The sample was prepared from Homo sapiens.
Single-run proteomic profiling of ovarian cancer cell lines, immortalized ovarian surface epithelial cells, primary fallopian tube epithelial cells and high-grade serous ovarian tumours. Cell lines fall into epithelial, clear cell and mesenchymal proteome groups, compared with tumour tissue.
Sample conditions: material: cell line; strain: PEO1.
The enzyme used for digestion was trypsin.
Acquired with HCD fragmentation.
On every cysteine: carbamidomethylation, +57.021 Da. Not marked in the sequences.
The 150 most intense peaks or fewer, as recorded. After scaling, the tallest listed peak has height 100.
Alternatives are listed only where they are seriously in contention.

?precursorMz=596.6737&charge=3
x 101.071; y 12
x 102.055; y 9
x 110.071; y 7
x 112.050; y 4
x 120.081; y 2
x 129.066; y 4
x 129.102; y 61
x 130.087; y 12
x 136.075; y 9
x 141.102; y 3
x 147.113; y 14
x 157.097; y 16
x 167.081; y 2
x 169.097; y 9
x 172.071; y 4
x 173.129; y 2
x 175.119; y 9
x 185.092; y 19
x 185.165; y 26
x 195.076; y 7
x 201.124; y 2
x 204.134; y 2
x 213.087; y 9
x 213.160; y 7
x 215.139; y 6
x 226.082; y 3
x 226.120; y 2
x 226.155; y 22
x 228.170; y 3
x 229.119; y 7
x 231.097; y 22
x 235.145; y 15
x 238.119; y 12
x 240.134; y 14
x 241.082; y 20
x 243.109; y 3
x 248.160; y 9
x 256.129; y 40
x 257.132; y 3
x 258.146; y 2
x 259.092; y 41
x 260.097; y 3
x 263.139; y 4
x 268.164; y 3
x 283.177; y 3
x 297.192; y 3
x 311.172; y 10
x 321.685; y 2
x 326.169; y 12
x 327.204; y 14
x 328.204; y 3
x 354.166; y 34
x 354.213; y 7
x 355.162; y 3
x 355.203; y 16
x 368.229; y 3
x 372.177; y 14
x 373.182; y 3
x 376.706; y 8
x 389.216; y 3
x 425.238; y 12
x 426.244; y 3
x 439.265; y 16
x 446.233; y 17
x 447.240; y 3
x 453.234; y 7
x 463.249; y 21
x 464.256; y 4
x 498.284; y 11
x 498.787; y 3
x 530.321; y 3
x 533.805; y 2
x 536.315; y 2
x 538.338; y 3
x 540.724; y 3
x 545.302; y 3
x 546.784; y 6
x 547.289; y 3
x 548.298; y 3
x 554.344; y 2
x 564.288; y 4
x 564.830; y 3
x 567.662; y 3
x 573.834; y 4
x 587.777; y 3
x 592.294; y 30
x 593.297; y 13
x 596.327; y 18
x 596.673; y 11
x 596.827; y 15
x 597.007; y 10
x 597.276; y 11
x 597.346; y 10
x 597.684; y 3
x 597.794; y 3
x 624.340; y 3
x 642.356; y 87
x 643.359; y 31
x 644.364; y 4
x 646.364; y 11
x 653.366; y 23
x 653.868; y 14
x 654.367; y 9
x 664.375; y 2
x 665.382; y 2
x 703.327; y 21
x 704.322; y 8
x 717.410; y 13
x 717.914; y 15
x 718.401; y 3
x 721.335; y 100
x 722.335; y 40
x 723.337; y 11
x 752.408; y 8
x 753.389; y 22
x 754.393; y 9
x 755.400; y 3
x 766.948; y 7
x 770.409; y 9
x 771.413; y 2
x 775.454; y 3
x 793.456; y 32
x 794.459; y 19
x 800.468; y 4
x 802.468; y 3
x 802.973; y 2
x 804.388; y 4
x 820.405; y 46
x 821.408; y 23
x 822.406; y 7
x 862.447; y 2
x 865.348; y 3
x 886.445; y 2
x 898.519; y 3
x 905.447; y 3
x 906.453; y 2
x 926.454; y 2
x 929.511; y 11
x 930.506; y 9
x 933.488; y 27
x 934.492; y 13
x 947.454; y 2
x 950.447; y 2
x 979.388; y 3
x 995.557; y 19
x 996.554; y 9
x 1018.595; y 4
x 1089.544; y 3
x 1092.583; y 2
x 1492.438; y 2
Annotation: y1 +K (147.113), y4 +GGQ (389.216), y5 +G (446.233), y6 +V (545.302), y7 +P (642.356), y7^2+ (321.685), y8 +Q (770.409), y9 +K (898.519), y10 +P (995.557), y10^2+ (498.284), y11^2+ +A (533.805), y14^2+ +PAA (653.366), y15^2+ +K (717.410), y16^2+ +V (766.948), y17^2+ +A (802.468), y18^3+ +P (567.662), b2 +SP (185.092), b3 +A (256.129), b4 +V (355.203), b9 (793.456), b11 +PK (1018.595), b12^2+ +Q (573.834), y1-H2O (129.102), y1-NH3 (130.087), y2-NH3 (258.146), y8-NH3 (753.389), b2-H2O (167.081), b3-H2O (238.119), b9-H2O (775.454), b12-H2O^2+ (564.830), a2 (157.097), a4 (327.204), prec^3+ (596.673), GGG internal (172.071), PAA internal (240.134), GGQ internal (243.109), PAV internal (268.164), KPA internal (297.192), PAAA internal (311.172), PKQ internal (354.213), KPAA internal (368.229), PAAAPK internal (536.315), Q immonium (101.071), b3 isotope (257.132), y5 isotope (447.240), y10^2+ isotope (498.787), prec^3+ isotope (597.007), prec^3+ 2nd isotope (597.346), prec^3+ 3rd isotope (597.684), y7 isotope (643.359), y7 2nd isotope (644.364), y14^2+ isotope (653.868), y14^2+ 2nd isotope (654.367), y15^2+ isotope (717.914), y8-NH3 isotope (754.393), y8-NH3 2nd isotope (755.400), y8 isotope (771.413), b9 isotope (794.459), y17^2+ isotope (802.973), y10 isotope (996.554)
Candidates, best first:
* SPAVKPAAAPKQPVGGGQK [99%]
Mods: none | Monoisotopic mass: 1787.0054 Da | Share of listed intensity explained: 44% | Protein: Nucleolar and coiled-body phosphoprotein 1 (NOLC1, Q14978) | Position in protein: 397-415 | Protein's organism: Homo sapiens | Measured neutral mass: 1786.999 Da | Residues the ladder does not order: P6-A8, G16-Q18